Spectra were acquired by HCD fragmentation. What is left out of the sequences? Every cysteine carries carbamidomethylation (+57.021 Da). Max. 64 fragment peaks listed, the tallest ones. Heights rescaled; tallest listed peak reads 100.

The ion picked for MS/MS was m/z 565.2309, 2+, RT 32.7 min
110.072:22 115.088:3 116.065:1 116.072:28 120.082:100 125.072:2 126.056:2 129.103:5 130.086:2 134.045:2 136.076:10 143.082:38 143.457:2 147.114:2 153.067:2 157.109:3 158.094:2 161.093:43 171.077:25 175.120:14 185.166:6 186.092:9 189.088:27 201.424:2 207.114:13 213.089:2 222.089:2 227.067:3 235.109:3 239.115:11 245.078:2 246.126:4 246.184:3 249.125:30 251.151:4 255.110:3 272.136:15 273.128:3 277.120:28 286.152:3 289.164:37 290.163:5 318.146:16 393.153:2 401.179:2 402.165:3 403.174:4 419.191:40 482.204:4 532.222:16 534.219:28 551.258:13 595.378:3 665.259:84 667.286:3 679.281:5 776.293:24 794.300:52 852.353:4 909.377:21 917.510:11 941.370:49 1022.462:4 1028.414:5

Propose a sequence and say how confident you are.
TSFEMDRED (0.99)

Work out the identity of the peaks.
120.082 → Imm-F
134.045 → y1
161.093 → a2
171.077 → b2-18
189.088 → b2
207.114 → internal SF-28
235.109 → internal SF
245.078 → y2-18
249.125 → internal FE-28
272.136 → internal DR
277.120 → internal FE
286.152 → internal RE
318.146 → b3-18
401.179 → y3-18
402.165 → y3-17
419.191 → y3
532.222 → internal EMDR
534.219 → y4
665.259 → y5
776.293 → y6-18
794.300 → y6
941.370 → y7
1028.414 → y8